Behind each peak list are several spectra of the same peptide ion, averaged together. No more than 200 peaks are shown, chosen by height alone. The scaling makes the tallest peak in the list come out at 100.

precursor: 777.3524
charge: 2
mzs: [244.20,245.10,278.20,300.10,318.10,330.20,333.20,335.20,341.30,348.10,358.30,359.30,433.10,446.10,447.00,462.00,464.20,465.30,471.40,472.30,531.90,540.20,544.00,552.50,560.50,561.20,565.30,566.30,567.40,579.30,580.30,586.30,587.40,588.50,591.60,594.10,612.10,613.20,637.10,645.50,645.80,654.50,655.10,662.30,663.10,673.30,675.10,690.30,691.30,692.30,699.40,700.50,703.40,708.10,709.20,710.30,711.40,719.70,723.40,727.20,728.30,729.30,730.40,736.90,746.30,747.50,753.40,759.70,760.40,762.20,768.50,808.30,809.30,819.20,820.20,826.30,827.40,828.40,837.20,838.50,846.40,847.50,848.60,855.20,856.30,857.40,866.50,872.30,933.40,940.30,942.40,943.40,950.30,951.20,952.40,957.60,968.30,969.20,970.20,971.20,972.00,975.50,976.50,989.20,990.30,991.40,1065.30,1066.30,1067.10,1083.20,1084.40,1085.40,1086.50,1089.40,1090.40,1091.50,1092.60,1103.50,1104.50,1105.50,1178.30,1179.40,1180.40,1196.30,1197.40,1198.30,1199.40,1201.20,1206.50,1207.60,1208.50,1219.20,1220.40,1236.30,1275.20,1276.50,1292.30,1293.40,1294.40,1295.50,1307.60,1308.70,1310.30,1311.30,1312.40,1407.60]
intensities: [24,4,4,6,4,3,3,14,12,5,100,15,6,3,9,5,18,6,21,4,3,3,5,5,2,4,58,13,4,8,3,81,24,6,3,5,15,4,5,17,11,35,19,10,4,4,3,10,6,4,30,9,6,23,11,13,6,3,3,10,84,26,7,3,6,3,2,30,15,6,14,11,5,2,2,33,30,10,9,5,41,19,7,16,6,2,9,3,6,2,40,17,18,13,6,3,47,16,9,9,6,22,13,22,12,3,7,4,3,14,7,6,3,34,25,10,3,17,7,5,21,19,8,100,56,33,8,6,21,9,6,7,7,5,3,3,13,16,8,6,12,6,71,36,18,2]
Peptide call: DMTCQEFIDLNPK
Posterior probability: 99%
Mods: none | Formula: C66H104N16O23S2 | Calculated monoisotopic mass: 1552.6902 Da | Intensity explained: 51% | Cleavages seen: 11 of 12 | Protein: Acid stress chaperone HdeB (hdeB, P0AET2) | Taxon: Escherichia coli | Order not shown by the fragments: D1-M2
Fragment ions: 244.20 = y2; 358.30 = y3; 471.40 = y4; 586.30 = y5; 699.40 = y6; 846.40 = y7; 975.50 = y8; 1103.50 = y9; 1206.50 = y10; 1307.60 = y11; 654.50 = y11 2+; 348.10 = b3; 579.30 = b5; 708.10 = b6; 855.20 = b7; 968.30 = b8; 1083.20 = b9; 1196.30 = b10; 1310.30 = b11; 1407.60 = b12; 330.20 = b3-H2O; 433.10 = b4-H2O; 561.20 = b5-H2O; 690.30 = b6-H2O; 837.20 = b7-H2O; 950.30 = b8-H2O; 1065.30 = b9-H2O; 1178.30 = b10-H2O; 1293.40 = b11-NH3; 768.50 = precursor-H2O 2+; 359.30 = y3 iso1; 472.30 = y4 iso1; 580.30 = b5 iso1; 587.40 = y5 iso1; 700.50 = y6 iso1; 709.20 = b6 iso1; 847.50 = y7 iso1; 856.30 = b7 iso1; 951.20 = b8-H2O iso1; 969.20 = b8 iso1; 976.50 = y8 iso1; 1104.50 = y9 iso1; 1197.40 = b10 iso1; 1207.60 = y10 iso1; 1294.40 = b11-NH3 iso1; 1308.70 = y11 iso1; 1311.30 = b11 iso1

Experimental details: The sample derives from Escherichia coli. Fragmentation mode: CID. Fragments were measured at unit resolution, so match them within 0.5 m/z.